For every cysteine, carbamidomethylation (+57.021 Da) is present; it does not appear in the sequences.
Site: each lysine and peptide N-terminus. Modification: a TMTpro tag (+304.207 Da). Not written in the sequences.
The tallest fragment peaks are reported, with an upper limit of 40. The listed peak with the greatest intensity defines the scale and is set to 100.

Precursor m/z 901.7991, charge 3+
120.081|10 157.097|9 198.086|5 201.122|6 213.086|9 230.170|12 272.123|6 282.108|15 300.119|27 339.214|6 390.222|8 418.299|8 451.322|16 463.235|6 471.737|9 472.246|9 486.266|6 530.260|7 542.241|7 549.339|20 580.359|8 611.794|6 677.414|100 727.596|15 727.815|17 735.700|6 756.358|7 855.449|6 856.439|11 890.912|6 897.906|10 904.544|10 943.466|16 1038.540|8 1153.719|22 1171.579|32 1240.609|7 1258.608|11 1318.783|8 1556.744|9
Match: LMCFSIDSPDSLENIPEK
P(correct): 0.99
PTMs: only the fixed ones
Monoisotopic mass: 2702.3792 Da
Cleavages seen: 10 of 17
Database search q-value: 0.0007
Neutral mass: 2702.375 Da
Termini: one end was not made by the enzyme
Stretches of unproven order: C3-F4, I6-D7, P9-E13, N14-I15
Ions assigned: 451.322 y1, 580.359 y2, 677.414 y3, 339.214 y3++, 904.544 y5, 418.299 b1, 549.339 b2, 856.439 b4, 943.466 b5, 1171.579 b7, 1258.608 b8, 1038.540 b6-H2O, 1240.609 b8-H2O, 201.122 int. SI, 213.086 int. PD, 282.108 int. DSP-H2O, 300.119 int. DSP, 542.241 int. PDSLE, 120.081 imm(F)

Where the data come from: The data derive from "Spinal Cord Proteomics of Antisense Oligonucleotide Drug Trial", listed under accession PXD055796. Organism: Homo sapiens. The sample: run type: fraction series; material: spinal cord tissue; extract: high-pH reversed-phase peptide fraction; fraction: 86. Protease for the digest: trypsin. Fragmentation: HCD; instrument: Orbitrap Astral.